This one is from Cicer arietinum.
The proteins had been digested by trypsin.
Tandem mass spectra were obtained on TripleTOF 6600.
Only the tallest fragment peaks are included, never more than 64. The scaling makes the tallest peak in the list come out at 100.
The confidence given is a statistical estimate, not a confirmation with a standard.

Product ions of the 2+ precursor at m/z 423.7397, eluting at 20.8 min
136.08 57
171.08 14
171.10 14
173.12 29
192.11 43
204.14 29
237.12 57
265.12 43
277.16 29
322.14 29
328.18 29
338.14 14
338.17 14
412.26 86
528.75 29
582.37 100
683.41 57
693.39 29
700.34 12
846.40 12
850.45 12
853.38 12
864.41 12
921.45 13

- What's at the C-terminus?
  That is lysine (K).

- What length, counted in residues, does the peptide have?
  8 residues long.

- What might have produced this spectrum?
  YTGLPAPK - 95%

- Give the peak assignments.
  582.37: y6; 412.26: y4; 136.08: imm(Y); 237.12: a2; 683.41: y7; 265.12: b2; 322.14: b3

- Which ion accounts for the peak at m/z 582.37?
  Ion y6 is the peak at m/z 582.37: the last 6 residues (GLPAPK), charge 1+.